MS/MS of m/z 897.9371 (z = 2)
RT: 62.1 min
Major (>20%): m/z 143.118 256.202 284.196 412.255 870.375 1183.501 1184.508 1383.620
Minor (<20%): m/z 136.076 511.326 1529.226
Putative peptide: [+57.0215]-LLQVTPTDSGEYVC[+57.0215]R - tentative, 40%
Annotation:
136.076,imm Y
143.118,a1
256.202,a2
284.196,b2
412.255,b3
511.326,b4
870.375,y7
1183.501,y10
1184.508,y10 isotope
1383.620,y12

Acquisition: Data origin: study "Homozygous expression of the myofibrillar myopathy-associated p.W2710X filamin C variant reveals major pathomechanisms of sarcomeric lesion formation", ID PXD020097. The sample derives from Mus musculus. The sample: material: soleus muscle fiber sarcoplasm, laser-microdissected; extract: tryptic digest. The digestion used trypsin. Data were collected on Q Exactive.